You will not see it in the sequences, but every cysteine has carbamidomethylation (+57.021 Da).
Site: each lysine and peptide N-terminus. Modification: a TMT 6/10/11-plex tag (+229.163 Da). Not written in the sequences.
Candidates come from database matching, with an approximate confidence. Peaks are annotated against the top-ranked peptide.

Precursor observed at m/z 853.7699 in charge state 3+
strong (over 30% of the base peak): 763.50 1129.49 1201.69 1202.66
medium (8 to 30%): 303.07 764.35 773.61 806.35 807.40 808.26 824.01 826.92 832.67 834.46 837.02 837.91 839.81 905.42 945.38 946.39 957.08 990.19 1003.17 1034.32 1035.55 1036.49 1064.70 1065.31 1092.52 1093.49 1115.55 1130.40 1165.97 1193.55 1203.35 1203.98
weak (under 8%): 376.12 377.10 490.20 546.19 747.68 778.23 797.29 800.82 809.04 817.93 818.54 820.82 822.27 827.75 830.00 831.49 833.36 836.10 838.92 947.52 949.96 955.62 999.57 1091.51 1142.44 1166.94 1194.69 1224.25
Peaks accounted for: 303.07 y2, 377.10 b1, 490.20 b2, 763.50 y12++, 806.35 b5, 808.26 b12++, 905.42 b6, 945.38 y7, 946.39 y7 isotope, 955.62 y16++, 990.19 b15-H2O++, 1034.32 b7, 1035.55 y17++, 1064.70 b16++, 1091.51 b8, 1092.52 y18++, 1129.49 b17++, 1193.55 b18++
Sequences that fit:
1) FLCGVVEGFYGRPWVMEQR | 99%
Mods: only the fixed ones
Share of listed intensity explained: 43%
Cleavages seen: 11 of 18
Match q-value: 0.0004
From protein: Protein O-GlcNAcase (OGA, O60502)

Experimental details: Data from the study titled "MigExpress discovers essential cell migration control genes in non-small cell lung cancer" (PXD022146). Biological source: Homo sapiens. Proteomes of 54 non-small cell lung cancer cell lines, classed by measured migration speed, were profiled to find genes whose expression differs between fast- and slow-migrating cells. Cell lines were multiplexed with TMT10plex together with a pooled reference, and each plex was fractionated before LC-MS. Sample details: material: cultured cells (cell lysate); medium: RPMI with 10% FBS. Protease for the digest: trypsin. Data were collected with CID fragmentation on Orbitrap Fusion Lumos. MS2 resolution: low (0.5 m/z tolerance).